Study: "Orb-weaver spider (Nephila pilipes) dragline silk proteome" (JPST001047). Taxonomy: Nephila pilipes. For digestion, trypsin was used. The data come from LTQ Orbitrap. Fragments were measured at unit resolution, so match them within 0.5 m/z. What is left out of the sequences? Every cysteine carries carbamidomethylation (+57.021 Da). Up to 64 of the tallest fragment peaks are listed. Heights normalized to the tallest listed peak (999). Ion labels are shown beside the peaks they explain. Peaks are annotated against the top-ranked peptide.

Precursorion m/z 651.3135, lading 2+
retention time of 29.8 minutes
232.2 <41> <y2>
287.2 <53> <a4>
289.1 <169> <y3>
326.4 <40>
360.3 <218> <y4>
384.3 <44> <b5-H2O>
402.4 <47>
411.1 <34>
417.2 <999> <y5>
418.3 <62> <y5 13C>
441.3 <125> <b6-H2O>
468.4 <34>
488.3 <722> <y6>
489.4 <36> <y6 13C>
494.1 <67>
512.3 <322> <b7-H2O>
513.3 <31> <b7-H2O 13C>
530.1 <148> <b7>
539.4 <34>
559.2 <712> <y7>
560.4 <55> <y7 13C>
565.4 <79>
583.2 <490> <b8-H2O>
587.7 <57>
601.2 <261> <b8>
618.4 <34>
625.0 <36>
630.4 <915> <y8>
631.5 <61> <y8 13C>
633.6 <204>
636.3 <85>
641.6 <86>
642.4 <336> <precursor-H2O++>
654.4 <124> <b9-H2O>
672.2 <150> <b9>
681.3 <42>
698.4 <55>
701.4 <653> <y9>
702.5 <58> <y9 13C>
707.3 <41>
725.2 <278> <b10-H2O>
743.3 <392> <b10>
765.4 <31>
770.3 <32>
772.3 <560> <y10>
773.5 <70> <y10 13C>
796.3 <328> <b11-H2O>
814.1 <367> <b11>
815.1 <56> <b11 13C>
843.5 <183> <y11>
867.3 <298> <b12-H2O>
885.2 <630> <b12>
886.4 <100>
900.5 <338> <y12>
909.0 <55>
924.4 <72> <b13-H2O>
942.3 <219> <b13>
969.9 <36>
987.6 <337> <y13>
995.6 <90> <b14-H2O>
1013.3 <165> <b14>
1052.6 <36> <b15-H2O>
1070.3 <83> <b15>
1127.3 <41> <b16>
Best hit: GEGASGAAAAAAGAGGR, almost certain, 99%
Formula: C50H84N20O21 | Calculated mass: 1300.6120 Da | Precursor mass error: +0.4 ppm | Cleavages seen: 13 of 16 | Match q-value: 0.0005 | Species: Nephila pilipes | Precursor neutral mass: 1300.612 Da | Stretches of unproven order: G1-A4